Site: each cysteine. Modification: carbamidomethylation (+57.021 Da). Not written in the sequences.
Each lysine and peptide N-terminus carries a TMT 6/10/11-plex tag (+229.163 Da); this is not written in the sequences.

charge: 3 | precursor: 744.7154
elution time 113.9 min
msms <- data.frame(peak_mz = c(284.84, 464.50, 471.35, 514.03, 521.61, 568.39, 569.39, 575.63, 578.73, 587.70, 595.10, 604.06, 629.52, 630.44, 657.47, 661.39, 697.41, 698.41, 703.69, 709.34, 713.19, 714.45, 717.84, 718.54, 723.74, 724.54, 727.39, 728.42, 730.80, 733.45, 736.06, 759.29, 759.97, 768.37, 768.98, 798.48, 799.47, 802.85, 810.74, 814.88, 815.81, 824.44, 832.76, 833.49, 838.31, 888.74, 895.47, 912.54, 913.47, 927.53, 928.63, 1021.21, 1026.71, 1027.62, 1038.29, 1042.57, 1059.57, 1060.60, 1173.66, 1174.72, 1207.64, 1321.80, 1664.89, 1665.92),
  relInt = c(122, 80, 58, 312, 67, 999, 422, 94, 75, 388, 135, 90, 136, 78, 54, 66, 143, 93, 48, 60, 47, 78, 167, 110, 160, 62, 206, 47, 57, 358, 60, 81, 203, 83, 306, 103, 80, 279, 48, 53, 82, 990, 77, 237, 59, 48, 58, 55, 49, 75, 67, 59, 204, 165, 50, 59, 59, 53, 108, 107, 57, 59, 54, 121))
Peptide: LLQDNNVM[Oxidation]FNTEPPAGAR
P(correct): 99%
PTMs: oxidation on M8 | Calculated monoisotopic mass: 2231.1208 Da | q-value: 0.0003 | Protein: E3 ubiquitin-protein ligase RNF31 (RNF31, Q96EP0) | Organism: Homo sapiens | Neutral mass: 2231.124 Da
Identified fragments:
568.39  y6
569.39  y6 iso1
514.03  b7^2
1026.71  b7
717.84  b10^2
1027.62  b7 iso1
697.41  y7
284.84  y6^2
1173.66  b8
798.48  y8
604.06  y11^2
768.37  b11^2
927.53  b6
1042.57  y10-NH3
1059.57  y10
471.35  y5
895.47  y9-NH3
912.54  y9
1664.89  b12

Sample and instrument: organism=Homo sapiens. Conditions of this sample: run type: fraction series; strain: Jurkat; material: cells; health: T-cell acute lymphoblastic leukemia cell line; time: 4 hours; tmt channels: vehicle (DMSO) x3, ALV1 1 µM, ALV2 1 µM; fraction: 13. Digestion: trypsin. The instrument in this experiment was Orbitrap Fusion Lumos; ions were fragmented by CID. MS2 resolution: low (0.5 m/z tolerance).